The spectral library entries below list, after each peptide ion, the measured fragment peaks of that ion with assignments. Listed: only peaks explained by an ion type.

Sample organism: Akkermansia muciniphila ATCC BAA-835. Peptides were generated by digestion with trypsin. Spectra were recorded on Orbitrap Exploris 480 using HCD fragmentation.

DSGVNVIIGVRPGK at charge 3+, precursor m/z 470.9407
- 129.102/16 [y1-H2O]
- 147.113/4 [y1]
- 157.096/4 [internal GV]
- 175.071/39 [a2]
- 185.055/13 [b2-H2O]
- 185.164/5 [internal VI-CO]
- 186.123/24 [y2-H2O]
- 203.066/15 [b2]
- 213.160/4 [internal VI]
- 214.118/29 [internal VN]
- 242.077/20 [b3-H2O]
- 260.087/11 [b3]
- 271.140/18 [internal GVN]
- 301.187/6 [y3]
- 307.192/3 [y6 2+]
- 327.203/11 [internal NVI]
- 331.160/7 [a4]
- 359.156/4 [b4]
- 363.735/9 [y7 2+]
- 370.208/14 [internal GVNV]
- 420.276/9 [y8 2+]
- 426.281/4 [internal IGVR]
- 473.197/6 [b5]
- 526.831/9 [y10 2+]
- 554.256/6 [b6-H2O]
- 555.244/4 [b6-NH3]
- 556.355/7 [y5]
- 572.263/8 [b6]
- 604.876/6 [y12 2+]
- 613.378/82 [y6]
- 726.462/100 [y7]
- 839.546/53 [y8]
- 938.612/7 [y9]
- 1052.653/3 [y10]
Est. probability: 99%

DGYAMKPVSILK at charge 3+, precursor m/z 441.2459
- 104.053/10 [immonium M]
- 129.102/83 [y1-H2O]
- 130.086/7 [y1-NH3]
- 136.076/100 [immonium Y]
- 145.061/14 [a2]
- 147.113/15 [y1]
- 173.055/10 [b2]
- 260.196/12 [y2]
- 284.161/4 [internal PVS]
- 328.720/7 [y6 2+]
- 336.119/9 [b3]
- 373.281/4 [y3]
- 384.254/5 [y7-NH3 2+]
- 392.768/17 [y7 2+]
- 397.244/7 [internal PVSI]
- 407.156/4 [b4]
- 458.288/5 [y8 2+]
- 460.313/16 [y4]
- 493.807/33 [y9 2+]
- 510.327/6 [internal PVSIL]
- 559.381/6 [y5]
- 575.339/11 [y10 2+]
- 603.849/5 [y11 2+]
- 638.421/4 [y6-H2O]
- 656.430/100 [y6]
Est. probability: 99%

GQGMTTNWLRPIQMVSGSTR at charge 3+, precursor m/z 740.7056
- 101.071/14 [immonium Q]
- 169.061/18 [b2-NH3]
- 175.119/15 [y1]
- 186.087/23 [b2]
- 243.108/20 [b3]
- 507.253/10 [y5]
- 606.318/7 [y6]
- 616.332/20 [y11 2+]
- 672.874/20 [y12 2+]
- 737.361/8 [y7]
- 765.914/21 [y13 2+]
- 822.935/25 [y14 2+]
- 873.460/37 [y15 2+]
- 923.984/71 [y16 2+]
- 989.502/18 [y17 2+]
- 1009.509/9 [y18-NH3 2+]
- 1018.016/100 [y18 2+]
- 1075.554/13 [y10]
Est. probability: 99%

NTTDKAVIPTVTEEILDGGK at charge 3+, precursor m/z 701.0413
- 129.102/46 [y1-H2O]
- 147.113/14 [y1]
- 216.098/13 [b2]
- 261.156/29 [y3]
- 284.161/44 [internal TVT-H2O]
- 302.171/14 [internal TVT]
- 376.183/29 [y4]
- 489.268/36 [y5]
- 602.354/22 [y6]
- 620.827/13 [y12-H2O 2+]
- 629.830/34 [y12 2+]
- 631.304/26 [b6]
- 730.372/78 [b7]
- 731.386/64 [y7]
- 825.449/17 [b8-H2O]
- 826.438/15 [b8-NH3]
- 843.458/100 [b8]
- 961.484/90 [y9]
- 1023.549/20 [b10-H2O]
- 1041.553/17 [b10]
- 1060.549/41 [y10]
- 1161.596/24 [y11]
- 1240.636/16 [y12-H2O]
- 1258.657/35 [y12]
Est. probability: 99%